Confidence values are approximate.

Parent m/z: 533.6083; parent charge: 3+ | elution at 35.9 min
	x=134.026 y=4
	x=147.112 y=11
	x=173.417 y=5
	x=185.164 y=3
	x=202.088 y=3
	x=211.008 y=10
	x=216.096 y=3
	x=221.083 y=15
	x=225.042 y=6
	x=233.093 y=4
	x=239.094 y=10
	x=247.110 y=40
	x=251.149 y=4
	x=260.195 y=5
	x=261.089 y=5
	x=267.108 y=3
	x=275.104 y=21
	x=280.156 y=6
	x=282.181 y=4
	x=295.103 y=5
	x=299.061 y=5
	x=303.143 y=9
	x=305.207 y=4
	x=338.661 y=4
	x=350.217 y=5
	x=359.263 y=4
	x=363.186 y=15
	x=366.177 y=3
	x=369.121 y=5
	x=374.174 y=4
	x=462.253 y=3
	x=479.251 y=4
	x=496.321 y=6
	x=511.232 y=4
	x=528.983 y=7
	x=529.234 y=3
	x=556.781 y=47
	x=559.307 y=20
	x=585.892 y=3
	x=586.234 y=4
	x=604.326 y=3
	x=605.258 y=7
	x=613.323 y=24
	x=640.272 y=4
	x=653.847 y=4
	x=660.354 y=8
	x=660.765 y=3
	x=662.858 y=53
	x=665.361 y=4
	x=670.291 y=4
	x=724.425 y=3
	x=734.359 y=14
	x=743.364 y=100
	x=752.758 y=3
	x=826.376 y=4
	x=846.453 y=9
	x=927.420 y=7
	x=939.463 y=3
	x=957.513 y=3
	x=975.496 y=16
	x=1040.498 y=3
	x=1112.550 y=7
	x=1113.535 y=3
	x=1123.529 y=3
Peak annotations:
  147.112 y1
  363.186 y3
  462.253 y4
  559.307 y5
  280.156 y5++
  660.354 y6
  846.453 y7
  975.496 y8
  1112.550 y9
  556.781 y9++
  613.323 y10++
  662.858 y11++
  743.364 y12++
  275.104 b2
  374.174 b3
  939.463 b7
  1040.498 b8
  479.251 y8-H2O++
  653.847 y11-H2O++
  734.359 y12-H2O++
  247.110 a2
  233.093 int(C(+58.01)V-CO)
  251.149 int(LH)
  261.089 int(C(+58.01)V)
  267.108 int(HE)
  350.217 int(VLH)
  511.232 int(C(+58.01)VLH)
Likeliest peptide: LC(+58.01)VLHEK(+58.01)TPVSEK, probability 0.75; else anything else, probability 0.25
Neutral mass: 1597.803 Da

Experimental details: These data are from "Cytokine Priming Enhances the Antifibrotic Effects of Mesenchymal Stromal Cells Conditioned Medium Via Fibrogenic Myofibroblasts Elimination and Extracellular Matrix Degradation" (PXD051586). Sampled organism(s): Homo sapiens. Sample details: strain: adipose-derived mesenchymal stromal cells; material: conditioned medium; treatment: none (resting); extract: proteins retained on 3 kDa filter. The proteins were cleaved with trypsin. Spectrometer: Orbitrap Fusion.